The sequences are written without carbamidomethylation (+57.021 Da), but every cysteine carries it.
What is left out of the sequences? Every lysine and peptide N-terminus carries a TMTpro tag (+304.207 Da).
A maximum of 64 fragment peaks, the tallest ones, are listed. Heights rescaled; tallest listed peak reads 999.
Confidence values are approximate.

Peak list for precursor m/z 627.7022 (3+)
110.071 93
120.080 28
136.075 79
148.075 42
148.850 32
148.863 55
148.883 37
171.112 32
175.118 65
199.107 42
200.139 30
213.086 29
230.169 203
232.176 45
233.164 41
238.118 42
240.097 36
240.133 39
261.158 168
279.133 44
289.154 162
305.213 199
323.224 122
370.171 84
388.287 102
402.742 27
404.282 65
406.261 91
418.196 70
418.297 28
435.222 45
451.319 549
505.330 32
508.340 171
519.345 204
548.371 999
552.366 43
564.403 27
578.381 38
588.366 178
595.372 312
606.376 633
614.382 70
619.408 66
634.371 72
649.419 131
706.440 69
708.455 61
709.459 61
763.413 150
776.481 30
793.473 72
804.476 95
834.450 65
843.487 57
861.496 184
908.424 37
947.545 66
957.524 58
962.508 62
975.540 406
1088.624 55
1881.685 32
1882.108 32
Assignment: TLSPTGNISSAPK 0.99
Formula: C70[13C]14H143N17[15N]4O26
Calculated monoisotopic mass: 1880.0864 Da
Matched intensity: 58%
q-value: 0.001
Protein's organism: Mus musculus
Observed mass: 1880.085 Da
Interpreted peaks:
171.11  internal PT-CO
199.11  internal PT
305.21  tag ion
370.17  internal PTGN
406.26  b1
451.32  y1
519.35  b2
548.37  y2
578.38  a3
588.37  b3-H2O
606.38  b3
619.41  y3
706.44  y4
776.48  a5
793.47  y5
804.48  b5
843.49  b6-H2O
861.50  b6
947.55  a7
957.52  b7-H2O
975.54  b7
1088.62  b8
Further peaks fit a co-eluting peptide: VTEEAQISAPTK (3+), giving b2 505.33, y2 552.37, b3 634.37, y3 649.42, b4 763.41, b5 834.45, b6 962.51

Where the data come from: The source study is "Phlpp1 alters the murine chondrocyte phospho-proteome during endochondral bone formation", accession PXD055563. organism=Mus musculus. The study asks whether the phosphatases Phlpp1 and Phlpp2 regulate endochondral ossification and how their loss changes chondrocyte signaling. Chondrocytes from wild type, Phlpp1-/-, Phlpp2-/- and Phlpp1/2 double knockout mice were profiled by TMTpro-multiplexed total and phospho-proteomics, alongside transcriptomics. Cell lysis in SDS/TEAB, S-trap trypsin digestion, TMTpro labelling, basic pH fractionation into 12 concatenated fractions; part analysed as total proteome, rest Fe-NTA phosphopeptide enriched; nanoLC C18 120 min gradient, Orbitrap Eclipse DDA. Experimental condition: material: chondrocytes; extract: total protein (unenriched); fraction: 11. enzyme=trypsin.